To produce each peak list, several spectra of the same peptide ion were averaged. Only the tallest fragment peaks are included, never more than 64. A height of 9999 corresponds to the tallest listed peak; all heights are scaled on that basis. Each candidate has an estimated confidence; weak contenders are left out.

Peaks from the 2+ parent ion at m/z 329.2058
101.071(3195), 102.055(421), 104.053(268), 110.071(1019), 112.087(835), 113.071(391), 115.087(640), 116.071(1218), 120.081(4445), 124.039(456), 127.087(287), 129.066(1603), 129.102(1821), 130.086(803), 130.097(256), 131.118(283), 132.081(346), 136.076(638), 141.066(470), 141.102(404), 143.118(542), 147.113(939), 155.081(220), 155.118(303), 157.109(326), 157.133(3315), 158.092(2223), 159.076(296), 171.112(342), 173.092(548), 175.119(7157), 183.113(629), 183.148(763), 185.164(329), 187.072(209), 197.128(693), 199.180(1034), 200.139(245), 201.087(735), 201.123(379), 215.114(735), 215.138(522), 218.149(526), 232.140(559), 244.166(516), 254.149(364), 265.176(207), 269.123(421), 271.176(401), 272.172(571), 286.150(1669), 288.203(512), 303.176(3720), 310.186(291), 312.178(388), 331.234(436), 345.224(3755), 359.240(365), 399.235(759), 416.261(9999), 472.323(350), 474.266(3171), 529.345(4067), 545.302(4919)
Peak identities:
101.071: a(2)
112.087: imm. R-17
129.066: b(2)
143.118: internal GL-28
157.109: y(1)-18
158.092: y(1)-17
171.112: internal GL
175.119: y(1)
265.176: y(5)^2
271.176: y(2)-17
288.203: y(2)
345.224: y(3)
399.235: y(4)-17
416.261: y(4)
529.345: y(5)
Ranked matches:
- GAIAGLR (prob. 99%)
PTMs: none; Explained intensity: 45%; Cleavages seen: 5 of 6; Source protein: NADPH-dependent aldehyde reductase YqhD (yqhD, Q46856); Protein positions: 17-23; Order not shown by the fragments: G1-A2

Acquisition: The sample under study is from Escherichia coli. Fragmentation method: HCD.